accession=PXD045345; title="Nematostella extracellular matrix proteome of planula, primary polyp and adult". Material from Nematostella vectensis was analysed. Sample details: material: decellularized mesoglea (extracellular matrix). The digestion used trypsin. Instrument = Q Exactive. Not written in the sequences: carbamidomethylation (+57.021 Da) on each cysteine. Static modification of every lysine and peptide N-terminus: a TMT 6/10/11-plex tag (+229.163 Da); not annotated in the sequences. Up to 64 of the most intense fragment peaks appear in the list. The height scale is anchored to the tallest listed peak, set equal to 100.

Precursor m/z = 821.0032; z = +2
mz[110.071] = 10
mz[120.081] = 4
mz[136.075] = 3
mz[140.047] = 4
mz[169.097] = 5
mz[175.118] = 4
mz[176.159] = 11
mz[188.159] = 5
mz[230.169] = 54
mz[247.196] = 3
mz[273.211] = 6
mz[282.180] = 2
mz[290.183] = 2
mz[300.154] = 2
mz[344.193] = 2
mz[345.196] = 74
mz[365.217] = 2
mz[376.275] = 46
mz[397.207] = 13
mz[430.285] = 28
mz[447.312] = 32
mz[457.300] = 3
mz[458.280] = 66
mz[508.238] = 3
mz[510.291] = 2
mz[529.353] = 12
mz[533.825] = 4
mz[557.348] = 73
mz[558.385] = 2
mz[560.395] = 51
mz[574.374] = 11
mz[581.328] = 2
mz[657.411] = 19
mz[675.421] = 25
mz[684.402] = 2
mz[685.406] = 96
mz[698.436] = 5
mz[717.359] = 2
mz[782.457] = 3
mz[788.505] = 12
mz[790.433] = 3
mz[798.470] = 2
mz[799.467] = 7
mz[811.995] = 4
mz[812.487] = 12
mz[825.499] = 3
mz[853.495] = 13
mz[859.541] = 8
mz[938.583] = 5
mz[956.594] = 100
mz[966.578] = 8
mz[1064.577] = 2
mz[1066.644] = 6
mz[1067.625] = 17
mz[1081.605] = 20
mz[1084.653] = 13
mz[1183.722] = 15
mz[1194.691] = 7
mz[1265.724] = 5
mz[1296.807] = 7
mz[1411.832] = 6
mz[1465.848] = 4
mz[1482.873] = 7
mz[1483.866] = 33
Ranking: {"DIVQPAIDIAK": "very high"}
Chemical formula: C69[13C]8H131N15[15N]2O21
Calculated monoisotopic mass: 1639.9915 Da
Intensity explained: 86%
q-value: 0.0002
Organism: Nematostella vectensis
Measured neutral mass: 1639.992 Da
Residues whose order the peaks leave open: none
Assignments:
376.275 → y1 +K
447.312 → y2 +A
560.395 → y3 +I
675.421 → y4 +D
788.505 → y5 +I
859.541 → y6 +A
956.594 → y7 +P
1084.653 → y8 +Q
1183.722 → y9 +V
1296.807 → y10 +I
345.196 → b1 +D
458.280 → b2 +I
557.348 → b3 +V
685.406 → b4 +Q
782.457 → b5 +P
853.495 → b6 +A
966.578 → b7 +I
1081.605 → b8 +D
1194.691 → b9 +I
1265.724 → b10 +A
657.411 → y4-H2O
938.583 → y7-H2O
1066.644 → y8-H2O
1067.625 → y8-NH3
533.825 → y8-H2O++
1064.577 → b8-NH3
430.285 → a2
529.353 → a3
825.499 → a6
811.995 → parent-H2O++
812.487 → parent-NH3++
169.097 → int(PA)
282.180 → int(PAI)
300.154 → int(AID)
397.207 → int(PAID)
510.291 → int(PAIDI)
581.328 → int(PAIDIA)
230.169 → intact tag